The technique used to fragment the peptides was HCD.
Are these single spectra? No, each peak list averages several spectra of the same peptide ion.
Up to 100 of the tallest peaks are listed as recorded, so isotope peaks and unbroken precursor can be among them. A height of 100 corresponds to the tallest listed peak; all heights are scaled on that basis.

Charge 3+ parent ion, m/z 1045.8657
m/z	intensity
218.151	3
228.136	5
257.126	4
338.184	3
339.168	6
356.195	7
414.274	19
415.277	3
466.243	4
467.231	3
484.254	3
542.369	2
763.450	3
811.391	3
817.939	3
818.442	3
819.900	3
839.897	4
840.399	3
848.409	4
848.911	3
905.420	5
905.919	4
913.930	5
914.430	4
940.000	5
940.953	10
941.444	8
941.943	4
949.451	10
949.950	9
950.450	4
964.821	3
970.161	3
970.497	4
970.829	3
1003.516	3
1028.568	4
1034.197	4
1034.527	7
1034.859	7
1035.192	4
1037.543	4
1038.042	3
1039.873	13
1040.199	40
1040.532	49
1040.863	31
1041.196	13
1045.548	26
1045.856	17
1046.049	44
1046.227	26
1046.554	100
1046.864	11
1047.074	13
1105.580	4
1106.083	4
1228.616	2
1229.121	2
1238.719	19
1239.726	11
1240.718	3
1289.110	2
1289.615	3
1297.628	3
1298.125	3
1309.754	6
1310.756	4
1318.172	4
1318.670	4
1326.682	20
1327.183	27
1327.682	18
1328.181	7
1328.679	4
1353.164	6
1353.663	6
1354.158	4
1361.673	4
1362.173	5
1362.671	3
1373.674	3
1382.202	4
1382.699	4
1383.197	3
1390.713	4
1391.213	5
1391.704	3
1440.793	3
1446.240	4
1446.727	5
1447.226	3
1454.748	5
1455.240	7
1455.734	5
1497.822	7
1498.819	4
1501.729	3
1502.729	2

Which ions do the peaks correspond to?
218.151: y2
414.274: y4
542.369: y5
1238.719: y11
1309.754: y12
1440.793: y13
1497.822: y14
817.939: y15++
1105.580: y19++
1228.616: y21++
1326.682: y23++
1390.713: y24++
1454.748: y25++
970.161: y25+++
228.136: b2
356.195: b3
484.254: b4
1373.674: b11
1501.729: b12
819.900: b13++
848.409: b14++
913.930: b15++
949.451: b16++
1297.628: b22++
1361.673: b23++
1318.172: y23-NH3++
1382.202: y24-NH3++
1446.240: y25-NH3++
338.184: b3-H2O
339.168: b3-NH3
466.243: b4-H2O
467.231: b4-NH3
839.897: b14-NH3++
905.420: b15-NH3++
1289.110: b22-NH3++
1353.164: b23-NH3++
1039.873: precursor-H2O+++
1040.199: precursor-NH3+++
257.126: int. QQ
415.277: y4 isotope
818.442: y15++ isotope
840.399: b14-NH3++ isotope
848.911: b14++ isotope
905.919: b15-NH3++ isotope
914.430: b15++ isotope
949.950: b16++ isotope
950.450: b16++ 2nd isotope
970.497: y25+++ isotope
970.829: y25+++ 2nd isotope
1040.532: precursor-NH3+++ isotope
1040.863: precursor-NH3+++ 2nd isotope
1041.196: precursor-NH3+++ 3rd isotope
1106.083: y19++ isotope
1229.121: y21++ isotope
1239.726: y11 isotope
1240.718: y11 2nd isotope
1289.615: b22-NH3++ isotope
1298.125: b22++ isotope
1310.756: y12 isotope
1318.670: y23-NH3++ isotope
1327.183: y23++ isotope
1327.682: y23++ 2nd isotope
1328.181: y23++ 3rd isotope
1353.663: b23-NH3++ isotope
1354.158: b23-NH3++ 2nd isotope
1362.173: b23++ isotope
1362.671: b23++ 2nd isotope
1382.699: y24-NH3++ isotope
1383.197: y24-NH3++ 2nd isotope
1391.213: y24++ isotope
1391.704: y24++ 2nd isotope
1446.727: y25-NH3++ isotope
1447.226: y25-NH3++ 2nd isotope
1455.240: y25++ isotope
1455.734: y25++ 2nd isotope
1498.819: y14 isotope
1502.729: b12 isotope

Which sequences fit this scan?
QVQQPVMDRYQQHGMAPLTQEQKPVAK, probability 0.99